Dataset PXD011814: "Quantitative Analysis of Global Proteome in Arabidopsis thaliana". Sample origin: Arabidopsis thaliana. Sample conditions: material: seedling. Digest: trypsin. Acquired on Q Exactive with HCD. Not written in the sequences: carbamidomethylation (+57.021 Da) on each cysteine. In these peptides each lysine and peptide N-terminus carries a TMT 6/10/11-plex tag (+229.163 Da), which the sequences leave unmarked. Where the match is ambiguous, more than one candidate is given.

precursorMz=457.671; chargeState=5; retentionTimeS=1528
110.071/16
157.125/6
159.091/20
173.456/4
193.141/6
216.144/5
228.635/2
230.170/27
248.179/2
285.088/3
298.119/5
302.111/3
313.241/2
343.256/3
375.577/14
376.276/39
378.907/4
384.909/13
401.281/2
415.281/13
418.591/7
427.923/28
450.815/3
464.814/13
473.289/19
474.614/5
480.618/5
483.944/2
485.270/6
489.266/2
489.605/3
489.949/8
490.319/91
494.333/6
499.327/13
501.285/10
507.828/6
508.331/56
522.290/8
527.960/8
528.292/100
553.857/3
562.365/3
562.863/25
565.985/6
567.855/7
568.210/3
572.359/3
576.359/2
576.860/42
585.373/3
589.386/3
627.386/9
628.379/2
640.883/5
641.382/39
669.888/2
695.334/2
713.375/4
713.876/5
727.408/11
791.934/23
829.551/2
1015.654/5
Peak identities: 376.276 is y1, 490.319 is y2, 589.386 is y3, 343.256 is b1, 829.551 is b3, 415.281 is b3^2, 464.814 is b4^2, 1015.654 is b5, 508.331 is b5^2, 576.860 is b6^2, 384.909 is b6^3, 641.382 is b7^2, 427.923 is b7^3, 489.949 is b8^3, 791.934 is b9^2, 528.292 is b9^3, 565.985 is b10^3, 473.289 is y2-NH3, 572.359 is y3-NH3, 499.327 is b5-H2O^2, 567.855 is b6-H2O^2, 302.111 is int(WD), 110.071 is imm H, 159.091 is imm W, 230.170 is tag ion
Putative IDs:
1. IKEVSHEWDLVNK (high)
Calculated mass: 2283.3196 Da | Cleavages seen: 11 of 12 | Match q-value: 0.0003